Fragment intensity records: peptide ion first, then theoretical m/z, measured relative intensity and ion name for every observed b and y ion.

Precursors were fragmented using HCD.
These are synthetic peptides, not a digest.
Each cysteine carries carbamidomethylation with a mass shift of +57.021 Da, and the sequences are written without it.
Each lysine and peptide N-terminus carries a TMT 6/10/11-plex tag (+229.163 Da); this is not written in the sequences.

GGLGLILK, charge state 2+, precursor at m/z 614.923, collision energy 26
287.192 <21%> = b1
344.213 <21%> = b2
376.276 <100%> = y1
457.297 <73%> = b3
489.360 <90%> = y2
514.319 <23%> = b4
602.444 <73%> = y3
627.403 <84%> = b5
715.528 <31%> = y4
740.487 <85%> = b6
772.549 <87%> = y5
853.571 <69%> = b7
942.655 <21%> = y7

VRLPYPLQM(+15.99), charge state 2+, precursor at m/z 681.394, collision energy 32
166.053 <8%> = y1
294.112 <10%> = y2
329.239 <4%> = b1
429.774 <12%> = b5(2+)
478.300 <29%> = b6(2+)
485.340 <7%> = b2
504.249 <21%> = y4
534.842 <35%> = b7(2+)
598.424 <6%> = b3
598.871 <100%> = b8(2+)
667.312 <2%> = y5
695.477 <2%> = b4
764.365 <2%> = y6
858.540 <38%> = b5
877.449 <1%> = y7
955.593 <2%> = b6
1033.550 <3%> = y8
1068.677 <30%> = b7
1196.735 <8%> = b8

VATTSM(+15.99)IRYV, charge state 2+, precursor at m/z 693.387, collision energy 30
281.150 <25%> = y2
329.239 <100%> = b1
400.276 <39%> = b2
437.251 <6%> = y3
501.323 <17%> = b3
550.335 <11%> = y4
553.315 <59%> = b8(2+)
602.371 <17%> = b4
634.847 <18%> = b9(2+)
689.403 <17%> = b5
784.402 <6%> = y6
836.439 <29%> = b6
949.523 <10%> = b7
986.498 <13%> = y8
1057.535 <45%> = y9

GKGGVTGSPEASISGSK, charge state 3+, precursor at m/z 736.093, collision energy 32
287.192 <4%> = b1
322.728 <3%> = b2(2+)
351.239 <2%> = b3(2+)
376.276 <26%> = y1
379.750 <12%> = b4(2+)
429.284 <13%> = b5(2+)
463.308 <17%> = y2
479.808 <17%> = b6(2+)
508.319 <27%> = b7(2+)
520.329 <48%> = y3
551.835 <42%> = b8(2+)
600.361 <3%> = b9(2+)
607.361 <100%> = y4
644.450 <6%> = b2
664.882 <32%> = b10(2+)
700.401 <14%> = b11(2+)
720.445 <21%> = y5
743.917 <7%> = b12(2+)
758.492 <10%> = b4
800.459 <1%> = b13(2+)
807.477 <25%> = y6
857.561 <9%> = b5
878.514 <16%> = y7
958.609 <6%> = b6
1007.557 <5%> = y8
1015.630 <9%> = b7
1102.662 <13%> = b8
1191.642 <1%> = y10
1248.663 <2%> = y11
1328.757 <2%> = b10
1349.711 <1%> = y12
1399.795 <1%> = b11

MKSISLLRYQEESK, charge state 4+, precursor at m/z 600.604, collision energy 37
359.738 <29%> = b2(2+)
361.211 <18%> = b1
376.276 <76%> = y1
403.254 <29%> = b3(2+)
459.796 <35%> = b4(2+)
463.308 <100%> = y2
503.312 <71%> = b5(2+)
559.854 <71%> = b6(2+)
584.812 <6%> = y7(2+)
592.350 <65%> = y3
603.355 <18%> = b11(3+)
616.396 <53%> = b7(2+)
641.354 <12%> = y8(2+)
646.369 <24%> = b12(3+)
675.380 <6%> = b13(3+)
680.402 <29%> = y13(3+)
694.447 <6%> = b8(2+)
697.896 <12%> = y9(2+)
721.393 <59%> = y4
741.412 <71%> = y10(2+)
797.954 <18%> = y11(2+)
841.470 <35%> = y12(2+)
849.452 <18%> = y5
969.050 <18%> = b12(2+)
1012.515 <35%> = y6

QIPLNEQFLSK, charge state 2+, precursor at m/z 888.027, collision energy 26
358.229 <50%> = b1
376.276 <8%> = y1
463.308 <17%> = y2
471.313 <100%> = b2
652.874 <8%> = y9(2+)
709.416 <8%> = y10(2+)
851.519 <8%> = y5
1304.741 <92%> = y9
1417.825 <8%> = y10

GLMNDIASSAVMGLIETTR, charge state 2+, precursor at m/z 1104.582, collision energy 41
175.119 <47%> = y1
276.167 <6%> = y2
287.192 <58%> = b1
377.214 <16%> = y3
400.276 <41%> = b2
506.257 <6%> = y4
531.316 <20%> = b3
619.341 <4%> = y5
645.359 <15%> = b4
732.425 <6%> = y6
760.386 <100%> = b5
789.446 <7%> = y7
873.470 <20%> = b6
920.487 <7%> = y8
944.507 <13%> = b7
1031.539 <5%> = b8
1118.571 <9%> = b9
1177.625 <6%> = y11
1189.608 <7%> = b10
1264.657 <5%> = y12
1288.677 <5%> = b11
1335.694 <10%> = y13
1448.778 <15%> = y14

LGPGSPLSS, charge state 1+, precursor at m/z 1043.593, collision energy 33
343.254 <52%> = b1
400.276 <44%> = b2
403.219 <40%> = y4
497.328 <4%> = b3
554.350 <26%> = b4
641.382 <100%> = b5
644.325 <20%> = y7
701.346 <39%> = y8
851.519 <31%> = b7
938.551 <24%> = b8